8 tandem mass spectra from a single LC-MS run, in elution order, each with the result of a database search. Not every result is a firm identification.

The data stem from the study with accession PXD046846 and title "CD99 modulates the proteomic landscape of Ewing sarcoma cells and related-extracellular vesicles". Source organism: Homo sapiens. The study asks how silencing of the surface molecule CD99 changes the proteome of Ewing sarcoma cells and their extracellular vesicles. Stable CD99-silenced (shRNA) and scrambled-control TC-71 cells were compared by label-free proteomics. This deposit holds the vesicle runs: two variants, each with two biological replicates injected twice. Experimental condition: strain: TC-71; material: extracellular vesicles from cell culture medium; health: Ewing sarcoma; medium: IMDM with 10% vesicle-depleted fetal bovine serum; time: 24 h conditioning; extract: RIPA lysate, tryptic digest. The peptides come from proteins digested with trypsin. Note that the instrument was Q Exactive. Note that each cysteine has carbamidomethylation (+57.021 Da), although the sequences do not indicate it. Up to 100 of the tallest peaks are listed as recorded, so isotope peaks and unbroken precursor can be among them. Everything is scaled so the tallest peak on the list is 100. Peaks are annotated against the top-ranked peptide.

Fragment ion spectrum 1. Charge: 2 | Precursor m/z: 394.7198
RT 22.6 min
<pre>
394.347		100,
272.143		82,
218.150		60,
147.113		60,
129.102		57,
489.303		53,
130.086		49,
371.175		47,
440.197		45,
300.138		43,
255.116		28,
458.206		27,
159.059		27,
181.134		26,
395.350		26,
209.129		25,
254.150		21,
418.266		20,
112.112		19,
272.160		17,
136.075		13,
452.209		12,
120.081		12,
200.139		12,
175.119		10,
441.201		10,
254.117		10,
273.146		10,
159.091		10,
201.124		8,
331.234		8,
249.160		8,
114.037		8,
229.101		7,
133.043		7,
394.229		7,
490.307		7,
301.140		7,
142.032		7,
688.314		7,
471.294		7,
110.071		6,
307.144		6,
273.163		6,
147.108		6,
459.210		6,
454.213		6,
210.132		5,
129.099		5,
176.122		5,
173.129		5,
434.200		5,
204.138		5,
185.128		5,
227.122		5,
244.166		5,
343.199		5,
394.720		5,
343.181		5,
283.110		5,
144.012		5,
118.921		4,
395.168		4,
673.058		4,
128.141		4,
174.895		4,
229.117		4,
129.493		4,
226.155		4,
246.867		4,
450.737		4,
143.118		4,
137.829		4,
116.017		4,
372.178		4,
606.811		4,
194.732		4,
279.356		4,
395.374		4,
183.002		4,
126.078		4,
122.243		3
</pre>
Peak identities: {"147.113": "y1", "218.150": "y2", "331.234": "y3", "418.266": "y4", "489.303": "y5", "300.138": "b2", "371.175": "b3", "458.206": "b4", "129.102": "y1-H2O", "130.086": "y1-NH3", "200.139": "y2-H2O", "201.124": "y2-NH3", "471.294": "y5-H2O", "440.197": "b4-H2O", "159.059": "a1", "272.143": "a2", "343.181": "a3", "394.720": "precursor^2", "185.128": "int. LA", "254.150": "int. LAS-H2O", "272.160": "int. LAS", "343.199": "int. ASIA", "133.043": "immonium C(cam)", "273.146": "a2 M+1", "273.163": "int. LAS M+1", "301.140": "b2 M+1", "372.178": "b3 M+1", "441.201": "b4-H2O M+1", "459.210": "b4 M+1", "490.307": "y5 M+1"}
Potential peptides:
#1 [Delta:H(2)C(2)]-CLASIAK [high, 90%]

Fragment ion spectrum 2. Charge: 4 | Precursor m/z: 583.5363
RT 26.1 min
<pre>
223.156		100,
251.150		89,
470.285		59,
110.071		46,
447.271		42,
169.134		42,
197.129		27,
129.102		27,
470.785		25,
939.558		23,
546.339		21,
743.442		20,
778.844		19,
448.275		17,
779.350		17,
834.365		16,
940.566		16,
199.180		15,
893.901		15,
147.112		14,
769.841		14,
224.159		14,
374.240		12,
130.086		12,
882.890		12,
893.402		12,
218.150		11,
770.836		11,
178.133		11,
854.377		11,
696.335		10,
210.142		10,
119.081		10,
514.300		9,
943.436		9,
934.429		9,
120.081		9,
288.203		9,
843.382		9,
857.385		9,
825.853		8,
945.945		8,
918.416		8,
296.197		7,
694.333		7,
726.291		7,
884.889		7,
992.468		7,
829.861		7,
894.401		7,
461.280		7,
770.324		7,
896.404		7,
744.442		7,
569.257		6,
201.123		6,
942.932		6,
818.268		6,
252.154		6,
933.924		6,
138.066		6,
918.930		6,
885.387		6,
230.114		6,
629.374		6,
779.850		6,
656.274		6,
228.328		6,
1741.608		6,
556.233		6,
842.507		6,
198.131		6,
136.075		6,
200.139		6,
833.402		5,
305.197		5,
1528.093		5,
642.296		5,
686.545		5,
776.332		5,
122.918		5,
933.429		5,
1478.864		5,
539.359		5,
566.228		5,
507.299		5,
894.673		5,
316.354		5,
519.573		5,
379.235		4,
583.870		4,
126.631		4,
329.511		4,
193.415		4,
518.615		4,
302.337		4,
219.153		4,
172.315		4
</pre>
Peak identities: {"147.112": "y1", "218.150": "y2", "374.240": "y4", "778.844": "y15^2", "893.402": "y17^2", "942.932": "y18^2", "992.468": "y19^2", "251.150": "b2", "447.271": "b4", "546.339": "b5", "129.102": "y1-H2O", "130.086": "y1-NH3", "200.139": "y2-H2O", "201.123": "y2-NH3", "769.841": "y15-H2O^2", "834.365": "y16-NH3^2", "884.889": "y17-NH3^2", "934.429": "y18-NH3^2", "629.374": "b6-H2O", "223.156": "a2", "169.134": "int. PV-CO", "197.129": "int. PV", "230.114": "int. TQ", "296.197": "int. PVV", "110.071": "immonium H", "198.131": "int. PV M+1", "219.153": "y2 M+1", "224.159": "a2 M+1", "252.154": "b2 M+1", "448.275": "b4 M+1", "779.350": "y15^2 M+1", "779.850": "y15^2 M+2", "885.387": "y17-NH3^2 M+1", "893.901": "y17^2 M+1", "894.401": "y17^2 M+2", "943.436": "y18^2 M+1"}
Potential peptides:
#1 HIPVVTQGSNVQSLTQDDGVAK with a calcium ion in place of two protons (+37.947 Da) (unlocalised) [low, 40%]
#2 other [low, 60%]

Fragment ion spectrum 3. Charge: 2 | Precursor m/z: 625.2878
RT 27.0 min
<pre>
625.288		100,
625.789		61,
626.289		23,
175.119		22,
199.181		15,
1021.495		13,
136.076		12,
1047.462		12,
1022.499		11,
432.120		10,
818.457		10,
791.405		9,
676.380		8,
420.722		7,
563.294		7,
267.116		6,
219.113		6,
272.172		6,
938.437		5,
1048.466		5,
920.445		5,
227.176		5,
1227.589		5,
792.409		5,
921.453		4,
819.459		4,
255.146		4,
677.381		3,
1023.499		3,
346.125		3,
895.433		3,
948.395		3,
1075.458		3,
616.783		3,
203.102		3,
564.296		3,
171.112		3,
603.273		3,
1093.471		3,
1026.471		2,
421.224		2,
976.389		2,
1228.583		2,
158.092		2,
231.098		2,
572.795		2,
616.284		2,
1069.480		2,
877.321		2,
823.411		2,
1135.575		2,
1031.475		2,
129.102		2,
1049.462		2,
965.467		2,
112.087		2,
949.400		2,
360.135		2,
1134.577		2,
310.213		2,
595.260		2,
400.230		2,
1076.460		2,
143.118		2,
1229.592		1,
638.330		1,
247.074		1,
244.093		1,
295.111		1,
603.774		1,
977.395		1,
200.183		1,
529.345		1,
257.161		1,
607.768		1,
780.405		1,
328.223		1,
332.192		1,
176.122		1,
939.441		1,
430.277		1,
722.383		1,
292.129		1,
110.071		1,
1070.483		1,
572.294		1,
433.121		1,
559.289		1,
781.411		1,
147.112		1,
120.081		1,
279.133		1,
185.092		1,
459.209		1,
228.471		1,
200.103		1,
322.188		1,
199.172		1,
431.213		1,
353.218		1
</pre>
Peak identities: {"175.119": "y1", "430.277": "y4", "529.345": "y5", "818.457": "y8", "295.111": "b2", "432.120": "b3", "877.321": "b8", "976.389": "b9", "1075.458": "b10", "158.092": "y1-NH3", "257.161": "y2-NH3", "938.437": "y9-NH3", "1069.480": "y10-NH3", "267.116": "a2", "948.395": "a9", "1047.462": "a10", "616.284": "precursor-H2O^2", "625.288": "precursor^2", "112.087": "immonium R-NH3", "136.076": "immonium Y", "176.122": "y1 M+1", "433.121": "b3 M+1", "616.783": "precursor-H2O^2 M+1", "625.789": "precursor^2 M+1", "626.289": "precursor^2 M+2", "819.459": "y8 M+1", "939.441": "y9-NH3 M+1", "949.400": "a9 M+1", "977.395": "b9 M+1", "1048.466": "a10 M+1", "1049.462": "a10 M+2", "1070.483": "y10-NH3 M+1", "1076.460": "b10 M+1"}
Potential peptides:
#1 YMDGMTVGVVR and a sodium ion in place of a proton (+21.982 Da), position not fixed by the fragments [high, 90%]

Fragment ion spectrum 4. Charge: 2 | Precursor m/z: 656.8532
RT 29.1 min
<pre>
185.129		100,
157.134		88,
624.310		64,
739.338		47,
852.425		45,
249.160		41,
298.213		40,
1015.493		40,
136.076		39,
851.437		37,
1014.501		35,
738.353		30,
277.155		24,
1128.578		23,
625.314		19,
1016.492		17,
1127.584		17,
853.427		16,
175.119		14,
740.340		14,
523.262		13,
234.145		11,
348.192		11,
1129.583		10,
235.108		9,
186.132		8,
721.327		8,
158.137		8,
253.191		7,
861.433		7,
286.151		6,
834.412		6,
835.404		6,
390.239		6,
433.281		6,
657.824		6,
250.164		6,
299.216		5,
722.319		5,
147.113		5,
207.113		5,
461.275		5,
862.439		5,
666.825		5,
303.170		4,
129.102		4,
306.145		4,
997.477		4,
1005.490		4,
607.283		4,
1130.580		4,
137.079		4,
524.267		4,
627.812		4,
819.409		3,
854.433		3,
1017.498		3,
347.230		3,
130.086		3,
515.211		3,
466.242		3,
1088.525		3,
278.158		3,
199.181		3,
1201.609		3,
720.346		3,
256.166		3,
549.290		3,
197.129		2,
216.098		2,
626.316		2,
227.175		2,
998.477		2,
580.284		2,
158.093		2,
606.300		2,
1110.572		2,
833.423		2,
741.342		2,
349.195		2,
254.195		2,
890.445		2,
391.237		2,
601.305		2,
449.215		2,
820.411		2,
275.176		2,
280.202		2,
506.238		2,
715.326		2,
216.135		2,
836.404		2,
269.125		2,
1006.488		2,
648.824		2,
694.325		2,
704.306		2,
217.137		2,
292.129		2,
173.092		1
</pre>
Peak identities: {"175.119": "y1", "466.242": "y3", "523.262": "y4", "624.310": "y5", "738.353": "y6", "851.437": "y7", "1014.501": "y8", "1127.584": "y9", "185.129": "b2", "298.213": "b3", "461.275": "b4", "158.093": "y1-NH3", "286.151": "y2-NH3", "449.215": "y3-NH3", "506.238": "y4-NH3", "606.300": "y5-H2O", "607.283": "y5-NH3", "720.346": "y6-H2O", "721.327": "y6-NH3", "833.423": "y7-H2O", "834.412": "y7-NH3", "997.477": "y8-NH3", "280.202": "b3-H2O", "157.134": "a2", "433.281": "a4", "199.181": "int. IL-CO", "216.098": "int. NT", "227.175": "int. IL", "249.160": "int. LY-CO", "277.155": "int. LY", "292.129": "int. YQ", "390.239": "int. ILY", "136.076": "immonium Y", "137.079": "immonium Y M+1", "158.137": "a2 M+1", "186.132": "b2 M+1", "250.164": "int. LY-CO M+1", "278.158": "int. LY M+1", "299.216": "b3 M+1", "524.267": "y4 M+1", "625.314": "y5 M+1", "626.316": "y5 M+2", "998.477": "y8-NH3 M+1", "1128.578": "y9 M+1", "1129.583": "y9 M+2", "1130.580": "y9 M+3"}
Potential peptides:
#1 AILYLNTGYQR isolated at M+1 [moderate, 80%]
#2 AILYLN[Deamidated]TGYQR [very low, 10%]

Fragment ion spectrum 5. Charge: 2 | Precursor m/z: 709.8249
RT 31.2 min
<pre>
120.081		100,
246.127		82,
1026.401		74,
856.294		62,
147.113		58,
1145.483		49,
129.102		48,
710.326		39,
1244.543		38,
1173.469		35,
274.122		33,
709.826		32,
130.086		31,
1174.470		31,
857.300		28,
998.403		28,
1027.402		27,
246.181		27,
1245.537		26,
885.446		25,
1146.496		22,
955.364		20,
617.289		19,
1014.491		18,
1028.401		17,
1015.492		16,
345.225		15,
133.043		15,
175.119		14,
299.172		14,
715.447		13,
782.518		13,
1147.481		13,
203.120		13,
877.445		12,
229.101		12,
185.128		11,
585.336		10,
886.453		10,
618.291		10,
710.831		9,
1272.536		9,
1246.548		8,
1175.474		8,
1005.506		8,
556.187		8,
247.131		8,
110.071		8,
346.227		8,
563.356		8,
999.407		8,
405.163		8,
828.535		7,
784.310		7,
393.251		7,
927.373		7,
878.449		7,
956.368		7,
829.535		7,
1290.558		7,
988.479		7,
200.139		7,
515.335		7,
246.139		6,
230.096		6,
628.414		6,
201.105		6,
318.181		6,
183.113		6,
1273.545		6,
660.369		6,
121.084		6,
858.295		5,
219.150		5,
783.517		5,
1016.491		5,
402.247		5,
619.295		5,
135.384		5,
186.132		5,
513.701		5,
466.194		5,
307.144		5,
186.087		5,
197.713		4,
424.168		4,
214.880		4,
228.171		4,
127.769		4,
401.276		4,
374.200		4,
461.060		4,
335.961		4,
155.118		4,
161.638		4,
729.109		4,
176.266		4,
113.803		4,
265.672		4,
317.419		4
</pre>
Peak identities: {"147.113": "y1", "246.181": "y2", "393.251": "y3", "563.356": "y5", "1014.491": "y10", "274.122": "b2", "405.163": "b3", "556.187": "b4", "856.294": "b8", "955.364": "b9", "1026.401": "b10", "1173.469": "b11", "1272.536": "b12", "129.102": "y1-H2O", "130.086": "y1-NH3", "228.171": "y2-H2O", "660.369": "y6-H2O", "133.043": "a1", "246.127": "a2", "927.373": "a9", "998.403": "a10", "1244.543": "a12", "709.826": "precursor^2", "186.087": "int. GAG", "318.181": "int. VAF", "120.081": "immonium F", "121.084": "immonium F M+1", "247.131": "a2 M+1", "710.326": "precursor^2 M+1", "710.831": "precursor^2 M+2", "857.300": "b8 M+1", "956.368": "b9 M+1", "999.407": "a10 M+1", "1015.492": "y10 M+1", "1016.491": "y10 M+2", "1027.402": "b10 M+1", "1028.401": "b10 M+2", "1174.470": "b11 M+1", "1175.474": "b11 M+2", "1245.537": "a12 M+1", "1246.548": "a12 M+2", "1273.545": "b12 M+1"}
Potential peptides:
#1 CLMEGAGDVAFVK and a sodium ion in place of a proton (+21.982 Da), position not fixed by the fragments [high, 90%]

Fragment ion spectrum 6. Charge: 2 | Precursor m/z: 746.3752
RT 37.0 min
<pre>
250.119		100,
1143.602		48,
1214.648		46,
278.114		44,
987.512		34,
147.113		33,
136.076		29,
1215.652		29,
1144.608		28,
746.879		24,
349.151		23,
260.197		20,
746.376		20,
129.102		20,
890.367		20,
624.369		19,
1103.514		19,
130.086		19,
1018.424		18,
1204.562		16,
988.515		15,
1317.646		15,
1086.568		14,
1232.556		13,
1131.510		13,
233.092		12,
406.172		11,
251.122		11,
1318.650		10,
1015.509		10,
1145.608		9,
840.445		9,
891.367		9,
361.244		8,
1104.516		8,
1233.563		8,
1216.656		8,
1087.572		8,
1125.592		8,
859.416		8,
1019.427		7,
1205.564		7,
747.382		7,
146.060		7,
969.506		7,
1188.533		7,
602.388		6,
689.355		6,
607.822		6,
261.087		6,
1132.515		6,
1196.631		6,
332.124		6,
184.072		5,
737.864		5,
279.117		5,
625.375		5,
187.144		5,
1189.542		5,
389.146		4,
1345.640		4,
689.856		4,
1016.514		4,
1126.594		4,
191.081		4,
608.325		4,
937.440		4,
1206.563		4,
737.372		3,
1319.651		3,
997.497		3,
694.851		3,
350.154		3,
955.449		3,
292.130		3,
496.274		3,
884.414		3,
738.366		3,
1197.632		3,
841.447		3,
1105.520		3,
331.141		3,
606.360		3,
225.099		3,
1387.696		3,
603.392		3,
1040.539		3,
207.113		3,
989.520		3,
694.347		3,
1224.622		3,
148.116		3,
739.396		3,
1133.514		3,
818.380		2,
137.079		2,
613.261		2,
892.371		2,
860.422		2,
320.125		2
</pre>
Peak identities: {"147.113": "y1", "260.197": "y2", "361.244": "y3", "602.388": "y6", "739.396": "y7", "840.445": "y8", "987.512": "y9", "1143.602": "y11", "1214.648": "y12", "607.822": "y12^2", "689.355": "y13^2", "278.114": "b2", "349.151": "b3", "406.172": "b4", "890.367": "b8", "1018.424": "b10", "1131.510": "b11", "1232.556": "b12", "1345.640": "b13", "129.102": "y1-H2O", "130.086": "y1-NH3", "969.506": "y9-H2O", "1125.592": "y11-H2O", "1196.631": "y12-H2O", "261.087": "b2-NH3", "331.141": "b3-H2O", "332.124": "b3-NH3", "389.146": "b4-NH3", "250.119": "a2", "1103.514": "a11", "1204.562": "a12", "1317.646": "a13", "737.372": "precursor-H2O^2", "737.864": "precursor-NH3^2", "746.376": "precursor^2", "292.130": "int. YAG", "136.076": "immonium Y", "137.079": "immonium Y M+1", "148.116": "y1 M+1", "251.122": "a2 M+1", "279.117": "b2 M+1", "350.154": "b3 M+1", "603.392": "y6 M+1", "608.325": "y12^2 M+1", "689.856": "y13^2 M+1", "738.366": "precursor-NH3^2 M+1", "746.879": "precursor^2 M+1", "747.382": "precursor^2 M+2", "841.447": "y8 M+1", "891.367": "b8 M+1", "892.371": "b8 M+2", "988.515": "y9 M+1", "989.520": "y9 M+2", "1019.427": "b10 M+1", "1104.516": "a11 M+1", "1105.520": "a11 M+2", "1126.594": "y11-H2O M+1", "1132.515": "b11 M+1", "1133.514": "b11 M+2", "1144.608": "y11 M+1", "1145.608": "y11 M+2", "1197.632": "y12-H2O M+1", "1205.564": "a12 M+1", "1206.563": "a12 M+2", "1215.652": "y12 M+1", "1216.656": "y12 M+2", "1233.563": "b12 M+1", "1318.650": "a13 M+1", "1319.651": "a13 M+2"}
Potential peptides:
#1 NYAGVFTDAGLTLK, carrying a sodium ion in place of a proton (+21.982 Da) at an undetermined site [high, 90%]

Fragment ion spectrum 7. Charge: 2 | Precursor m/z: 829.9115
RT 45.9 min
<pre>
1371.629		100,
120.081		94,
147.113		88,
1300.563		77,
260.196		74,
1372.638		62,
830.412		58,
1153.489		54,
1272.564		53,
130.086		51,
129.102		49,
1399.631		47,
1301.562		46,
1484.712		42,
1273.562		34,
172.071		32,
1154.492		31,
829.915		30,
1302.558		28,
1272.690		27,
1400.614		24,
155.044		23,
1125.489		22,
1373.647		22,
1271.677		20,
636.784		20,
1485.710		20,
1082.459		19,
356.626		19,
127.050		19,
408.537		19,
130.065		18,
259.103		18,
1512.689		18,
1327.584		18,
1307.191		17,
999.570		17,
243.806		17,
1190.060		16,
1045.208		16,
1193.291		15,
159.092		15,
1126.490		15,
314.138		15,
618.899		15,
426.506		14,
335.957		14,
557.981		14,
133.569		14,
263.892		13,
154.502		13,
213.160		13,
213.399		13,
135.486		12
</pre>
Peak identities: no assignments
Potential peptides: no peptide assigned

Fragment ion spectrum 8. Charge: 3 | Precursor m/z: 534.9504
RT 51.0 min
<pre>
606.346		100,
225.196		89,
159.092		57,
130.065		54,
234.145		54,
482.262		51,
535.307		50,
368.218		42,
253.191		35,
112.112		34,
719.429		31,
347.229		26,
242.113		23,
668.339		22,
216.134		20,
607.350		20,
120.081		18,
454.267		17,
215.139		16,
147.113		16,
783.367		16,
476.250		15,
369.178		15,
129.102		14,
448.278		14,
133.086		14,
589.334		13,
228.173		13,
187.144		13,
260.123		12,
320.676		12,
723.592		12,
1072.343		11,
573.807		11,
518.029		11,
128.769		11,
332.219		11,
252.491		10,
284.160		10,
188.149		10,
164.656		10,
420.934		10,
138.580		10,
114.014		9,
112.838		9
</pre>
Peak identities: {"147.113": "y1", "234.145": "y2", "347.229": "y3", "448.278": "y4", "606.346": "y6", "719.429": "y7", "253.191": "b2", "368.218": "b3", "482.262": "b4", "668.339": "b5", "783.367": "b6", "129.102": "y1-H2O", "216.134": "y2-H2O", "112.112": "a1", "225.196": "a2", "454.267": "a4", "187.144": "int. TL-CO", "215.139": "int. TL", "242.113": "int. AST-H2O", "260.123": "int. AST", "159.092": "immonium W", "607.350": "y6 M+1"}
Potential peptides:
#1 [Delta:H(2)C(2)]-LLDNWDTLASTLSK [high, 90%]